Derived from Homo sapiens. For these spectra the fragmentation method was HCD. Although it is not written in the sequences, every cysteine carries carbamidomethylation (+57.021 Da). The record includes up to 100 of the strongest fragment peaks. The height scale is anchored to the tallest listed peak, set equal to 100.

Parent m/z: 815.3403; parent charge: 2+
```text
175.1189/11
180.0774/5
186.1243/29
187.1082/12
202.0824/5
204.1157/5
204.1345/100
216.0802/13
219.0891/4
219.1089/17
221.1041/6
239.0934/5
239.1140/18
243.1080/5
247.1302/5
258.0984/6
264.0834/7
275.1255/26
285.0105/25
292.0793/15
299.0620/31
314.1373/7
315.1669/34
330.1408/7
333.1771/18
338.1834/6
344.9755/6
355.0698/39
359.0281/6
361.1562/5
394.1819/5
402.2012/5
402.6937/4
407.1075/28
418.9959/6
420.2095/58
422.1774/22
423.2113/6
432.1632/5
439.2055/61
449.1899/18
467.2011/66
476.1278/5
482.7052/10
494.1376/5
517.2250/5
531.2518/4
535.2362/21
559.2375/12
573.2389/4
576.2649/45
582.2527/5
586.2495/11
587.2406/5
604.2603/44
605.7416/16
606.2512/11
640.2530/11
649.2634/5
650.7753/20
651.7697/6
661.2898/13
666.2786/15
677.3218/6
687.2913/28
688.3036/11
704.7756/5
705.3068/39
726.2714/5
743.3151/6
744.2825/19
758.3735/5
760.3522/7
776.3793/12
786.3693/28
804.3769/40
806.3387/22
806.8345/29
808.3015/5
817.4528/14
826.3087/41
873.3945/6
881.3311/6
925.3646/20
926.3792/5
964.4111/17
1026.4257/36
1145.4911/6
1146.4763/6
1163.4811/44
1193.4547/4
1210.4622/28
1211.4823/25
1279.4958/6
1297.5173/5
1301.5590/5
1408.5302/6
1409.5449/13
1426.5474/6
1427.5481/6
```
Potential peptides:
#1 SGGQHHTVCMDSEGK, probability 99%
Modified residues: only the fixed ones
Molecular formula: C63H100N22O25S2
Mass error: -0.7 ppm
Share of listed intensity explained: 71%
Order not fixed by the main ion series: S1-G2, G14-K15
What each peak is: y2-H2O = 186.1243, y2-NH3 = 187.1082, b3 = 202.0824, y2 = 204.1345, internal-HT-H2O = 221.1041, internal-HT = 239.1140, internal-GGQ = 243.1080, internal-HH-CO = 247.1302, internal-CM-CO = 264.0834, internal-HH = 275.1255, internal-CM = 292.0793, y3-H2O = 315.1669, b4 = 330.1408, y3 = 333.1771, internal-HTV = 338.1834, internal-TVC = 361.1562, b8-NH3(2+) = 394.1819, y4-H2O = 402.2012, b8(2+) = 402.6937, internal-CMD = 407.1075, y4 = 420.2095, a5 = 439.2055, b5-H2O = 449.1899, b5 = 467.2011, b9(2+) = 482.7052, internal-CMDS = 494.1376, y5-H2O = 517.2250, y5 = 535.2362, y10-H2O(2+) = 573.2389, a6 = 576.2649, b6-H2O = 586.2495, b6 = 604.2603, b11(2+) = 605.7416, b12-H2O(2+) = 640.2530, b12(2+) = 649.2634, y11(2+) = 650.7753, y6 = 666.2786, b7-H2O = 687.2913, b13-H2O(2+) = 704.7756, b7 = 705.3068, y13(2+) = 743.3151, a8 = 776.3793, b8-H2O = 786.3693, b8 = 804.3769, parent-H2O(2+) = 806.3387, parent-NH3(2+) = 806.8345, y7-H2O = 808.3015, y7 = 826.3087, b9 = 964.4111, y9 = 1026.4257, y10 = 1163.4811, b11-NH3 = 1193.4547, b12-H2O = 1279.4958, b12 = 1297.5173, b13-H2O = 1408.5302, b13 = 1426.5474, b13 isotope = 1427.5481